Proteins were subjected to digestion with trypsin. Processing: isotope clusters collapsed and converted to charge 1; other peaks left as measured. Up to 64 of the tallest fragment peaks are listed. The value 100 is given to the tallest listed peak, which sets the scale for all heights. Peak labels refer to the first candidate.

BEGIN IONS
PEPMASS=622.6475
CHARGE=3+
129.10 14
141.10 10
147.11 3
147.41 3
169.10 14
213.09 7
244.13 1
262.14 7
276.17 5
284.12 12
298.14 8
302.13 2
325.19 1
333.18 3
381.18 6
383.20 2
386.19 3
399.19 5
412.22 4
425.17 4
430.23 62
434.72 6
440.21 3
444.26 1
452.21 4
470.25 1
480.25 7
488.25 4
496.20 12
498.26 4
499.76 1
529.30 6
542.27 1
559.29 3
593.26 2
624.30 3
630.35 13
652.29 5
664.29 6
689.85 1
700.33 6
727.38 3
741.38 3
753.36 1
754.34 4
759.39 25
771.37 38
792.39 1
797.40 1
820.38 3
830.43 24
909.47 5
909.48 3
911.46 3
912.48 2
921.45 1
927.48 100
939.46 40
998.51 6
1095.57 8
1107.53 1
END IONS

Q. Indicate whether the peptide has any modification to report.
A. No modification to report.

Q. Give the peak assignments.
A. 129.10 y1-H2O, 141.10 internal AP-CO, 147.11 y1, 169.10 internal AP, 213.09 internal PD, 244.13 y2-H2O, 262.14 y2, 276.17 b2, 284.12 internal PDA, 298.14 internal PAE, 302.13 internal AET, 333.18 y3, 381.18 internal PDAP, 383.20 internal VPAD, 386.19 b7^2, 412.22 y4-H2O, 425.17 internal PDPD, 430.23 y4, 434.72 b8^2, 452.21 internal PDAPA, 488.25 b4, 496.20 internal PDPDA, 499.76 y10^2, 529.30 y5, 593.26 internal PDPDAP, 630.35 y6, 689.85 y14^2, 700.33 b6, 741.38 y7-H2O, 753.36 b7-H2O, 754.34 b7-NH3, 759.39 y7, 771.37 b7, 830.43 y8, 909.47 y9-H2O, 911.46 a9, 921.45 b9-H2O, 927.48 y9, 939.46 b9, 998.51 y10, 1095.57 y11

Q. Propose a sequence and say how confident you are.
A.
1. FKPDPDAPAPAETVPADK (prob. 99%)

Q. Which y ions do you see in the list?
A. y1, y2, y3, y4, y5, y6, y7, y8, y9, y10, y11 and y14.

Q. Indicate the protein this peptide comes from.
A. [histone H3]-trimethyl-L-lysine(4) demethylase (LOC113495873, A0A7E5VQQ5, Trichoplusia ni), residues 173 to 190.